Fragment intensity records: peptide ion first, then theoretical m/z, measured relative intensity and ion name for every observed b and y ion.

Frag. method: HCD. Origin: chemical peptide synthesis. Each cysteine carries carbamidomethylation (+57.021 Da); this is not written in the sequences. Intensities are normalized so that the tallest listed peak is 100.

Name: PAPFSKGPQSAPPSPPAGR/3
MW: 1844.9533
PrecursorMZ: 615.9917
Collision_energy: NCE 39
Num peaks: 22
169.10 51 b2
175.12 28 y1
232.14 3 y2
249.15 27 y5²⁺
266.15 6 b3
303.18 6 y3
341.19 21 y7²⁺
389.71 51 y8²⁺
400.23 15 y4
497.28 53 y5
499.26 8 b10²⁺
584.32 30 y6
628.35 5 b6
681.37 90 y7
717.38 7 y15²⁺
778.42 100 y8
839.44 7 y17²⁺
849.46 9 y9
936.49 14 y10
1068.55 4 b11
1161.60 12 y12
1218.62 18 y13

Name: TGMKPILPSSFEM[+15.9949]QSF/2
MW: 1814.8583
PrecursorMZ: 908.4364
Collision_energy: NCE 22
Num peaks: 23
166.09 3 y1
253.12 4 y2
290.12 5 b3
381.18 6 y3
418.21 8 b4
515.26 4 b5
528.21 6 y4
628.35 18 b6
718.35 4 b13²⁺
741.43 100 b7
782.38 4 b14²⁺
804.32 4 y6
825.90 8 b15²⁺
857.91 3 y15²⁺
925.52 5 b9
1012.55 7 b10
1075.44 62 y9
1159.62 9 b11
1188.52 7 y10
1288.66 8 b12
1398.66 6 y12
1435.70 5 b13
1563.75 3 b14

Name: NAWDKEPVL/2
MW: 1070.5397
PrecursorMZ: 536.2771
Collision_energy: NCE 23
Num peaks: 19
132.10 40 y1
186.09 56 b2
231.17 5 y2
328.22 19 y3
372.17 27 b3
372.67 3 b6²⁺
421.20 79 b7²⁺
443.74 10 y7²⁺
470.73 25 b8²⁺
479.26 6 y8²⁺
487.19 4 b4
585.36 10 y5
615.29 2 b5
700.39 48 y6
744.33 32 b6
841.38 10 b7
886.47 100 y7
940.45 52 b8
957.50 2 y8

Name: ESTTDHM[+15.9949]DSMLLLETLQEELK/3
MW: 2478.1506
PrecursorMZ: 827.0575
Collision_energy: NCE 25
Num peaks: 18
147.11 19 y1
260.20 19 y2
518.28 13 y4
576.20 21 b10²⁺
632.74 74 b11²⁺
646.34 39 y5
689.29 58 b12²⁺
745.83 30 b13²⁺
759.42 38 y6
810.35 11 b14²⁺
860.47 60 y7
989.51 100 y8
1045.97 11 b18²⁺
1102.60 56 y9
1151.40 24 b10
1215.68 20 y10
1264.48 40 b11
1377.57 29 b12

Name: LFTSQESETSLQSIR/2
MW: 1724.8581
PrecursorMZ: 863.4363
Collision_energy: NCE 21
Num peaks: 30
175.12 33 y1
261.16 36 b2
288.20 13 y2
362.21 29 b3
375.24 65 y3
449.24 6 b4
503.29 48 y4
577.30 23 b5
616.38 20 y5
639.32 10 y11²⁺
682.84 12 y12²⁺
703.41 49 y6
706.34 39 b6
733.36 100 y13²⁺
793.37 10 b7
804.46 56 y7
806.89 15 y14²⁺
922.42 18 b8
933.50 30 y8
1020.53 83 y9
1023.46 15 b9
1110.49 8 b10
1149.57 64 y10
1223.58 9 b11
1277.63 23 y11
1351.64 23 b12
1364.67 29 y12
1438.67 4 b13
1465.71 25 y13
1551.75 8 b14

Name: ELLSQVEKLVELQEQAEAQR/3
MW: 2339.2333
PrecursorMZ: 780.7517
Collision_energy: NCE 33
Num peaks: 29
175.12 31 y1
243.13 62 b2
303.18 14 y2
356.22 12 b3
374.21 39 y3
443.25 5 b4
464.26 7 b8²⁺
503.26 38 y4
570.34 6 b10²⁺
571.31 4 b5
574.29 62 y5
670.38 7 b6
702.35 65 y6
771.42 7 y13²⁺
799.42 9 b7
831.40 100 y7
835.94 7 y14²⁺
885.47 12 y15²⁺
927.51 10 b8
959.45 50 y8
993.02 19 y17²⁺
1040.60 20 b9
1049.56 18 y18²⁺
1139.67 13 b10
1201.58 30 y10
1268.71 19 b11
1300.65 14 y11
1413.73 13 y12
1541.83 5 y13

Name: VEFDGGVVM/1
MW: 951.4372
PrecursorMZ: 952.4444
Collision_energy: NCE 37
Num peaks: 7
150.06 6 y1
229.12 100 b2
249.13 32 y2
376.19 9 b3
491.21 5 b4
577.27 26 y6
605.26 18 b6

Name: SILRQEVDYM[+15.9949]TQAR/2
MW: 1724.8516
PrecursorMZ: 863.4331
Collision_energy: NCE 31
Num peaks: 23
175.12 22 y1
201.12 10 b2
246.16 4 y2
314.21 3 b3
374.21 8 y3
470.31 13 b4
475.26 6 y4
552.79 2 b9²⁺
598.37 2 b5
626.31 2 b10²⁺
727.41 15 b6
763.38 2 y12²⁺
785.36 47 y6
826.48 9 b7
900.39 8 y7
941.51 100 b8
999.46 8 y8
1104.57 10 b9
1128.50 5 y9
1251.60 3 b10
1256.56 7 y10
1352.65 3 b11
1551.75 3 b13

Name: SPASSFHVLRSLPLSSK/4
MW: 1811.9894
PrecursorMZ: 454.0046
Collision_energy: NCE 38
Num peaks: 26
147.11 100 y1
185.09 34 b2
234.14 64 y2
256.13 16 b3
266.16 7 y5²⁺
321.18 58 y3
343.16 10 b4
361.53 7 b10³⁺
412.92 21 y11³⁺
434.26 15 y4
461.94 10 y12³⁺
490.95 6 y13³⁺
498.28 12 b14³⁺
500.81 24 y9²⁺
519.96 17 y14³⁺
531.31 51 y5
541.79 12 b10²⁺
543.64 7 y15³⁺
550.35 41 y10²⁺
618.87 44 y11²⁺
692.41 25 y12²⁺
731.43 4 y7
735.92 18 y13²⁺
779.44 19 y14²⁺
1000.61 14 y9
1099.68 11 y10

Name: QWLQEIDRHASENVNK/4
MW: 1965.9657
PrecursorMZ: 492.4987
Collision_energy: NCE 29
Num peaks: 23
131.08 3 y2²⁺
147.11 56 y1
261.16 29 y2
360.22 8 y3
381.19 8 y7²⁺
428.22 18 y11³⁺
428.23 18 b3
471.24 24 y12³⁺
474.27 30 y4
513.92 47 y13³⁺
527.77 10 y9²⁺
551.62 100 y14³⁺
585.29 41 y10²⁺
603.31 20 y5
613.64 5 y15³⁺
641.83 43 y11²⁺
682.84 6 b11²⁺
690.34 28 y6
706.35 71 y12²⁺
761.38 15 y7
770.38 16 y13²⁺
826.92 9 y14²⁺
898.44 6 y8

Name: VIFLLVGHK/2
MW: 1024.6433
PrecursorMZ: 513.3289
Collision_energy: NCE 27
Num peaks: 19
147.11 2 y1
213.16 36 b2
277.18 1 y5²⁺
284.17 3 y2
333.72 1 y6²⁺
341.19 7 y3
360.23 12 b3
407.25 23 y7²⁺
440.26 11 y4
463.79 11 y8²⁺
473.31 5 b4
553.35 21 y5
586.40 2 b5
666.43 20 y6
685.46 3 b6
742.49 1 b7
813.50 100 y7
879.55 1 b8
926.58 5 y8

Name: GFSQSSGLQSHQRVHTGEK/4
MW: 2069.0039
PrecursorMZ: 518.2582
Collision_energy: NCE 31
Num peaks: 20
147.11 13 y1
205.10 31 b2
292.13 9 b3
333.18 3 y3
434.22 9 y4
473.92 2 y12³⁺
477.76 7 y8²⁺
492.93 23 y13³⁺
521.94 29 y14³⁺
546.29 19 y9²⁺
550.95 64 y15³⁺
571.28 3 y5
589.80 36 y10²⁺
593.63 3 y16³⁺
622.65 16 y17³⁺
653.83 36 y11²⁺
710.38 10 y12²⁺
738.89 51 y13²⁺
782.40 41 y14²⁺
825.92 100 y15²⁺